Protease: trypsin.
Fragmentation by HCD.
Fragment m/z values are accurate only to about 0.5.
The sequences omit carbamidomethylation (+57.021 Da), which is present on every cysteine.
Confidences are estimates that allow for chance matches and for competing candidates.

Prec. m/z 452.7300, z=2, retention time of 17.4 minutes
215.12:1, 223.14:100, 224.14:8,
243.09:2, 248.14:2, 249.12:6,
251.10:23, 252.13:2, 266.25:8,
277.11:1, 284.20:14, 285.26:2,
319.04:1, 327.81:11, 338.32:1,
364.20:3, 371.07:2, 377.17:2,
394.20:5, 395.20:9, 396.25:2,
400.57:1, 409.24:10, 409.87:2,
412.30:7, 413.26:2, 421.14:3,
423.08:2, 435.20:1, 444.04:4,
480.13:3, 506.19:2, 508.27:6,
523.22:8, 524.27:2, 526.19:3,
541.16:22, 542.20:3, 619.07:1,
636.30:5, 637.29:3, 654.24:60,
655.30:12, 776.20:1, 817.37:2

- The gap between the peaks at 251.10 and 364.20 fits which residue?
  Gap 113.10: leucine or isoleucine (L/I), residue mass 113.08.

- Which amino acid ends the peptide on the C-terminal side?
  The residue is lysine (K).

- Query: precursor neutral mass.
  The expression (m/z − 1.00728) × 2 evaluates to 903.445 Da.

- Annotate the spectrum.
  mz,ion
223.14,a2+
251.10,b2+
266.25,y2-H2O+
284.20,y2+
327.81,y5++
364.20,b3+
394.20,y3-H2O+
395.20,y3-NH3+
396.25,y3-NH3+ iso1
409.24,y6++
412.30,y3+
413.26,y3+ iso1
523.22,y4-H2O+
541.16,y4+
542.20,y4+ iso1
636.30,y5-H2O+
654.24,y5+
655.30,y5+ iso1
817.37,y6+

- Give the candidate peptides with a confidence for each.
  SYLEQHK
Estimated confidence: very strong, 99%
Not ruled out: -

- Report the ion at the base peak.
  The ion a2+ accounts for m/z 223.14: the first 2 residues (SY), charge 1+, minus CO.

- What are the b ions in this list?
  b2 and b3.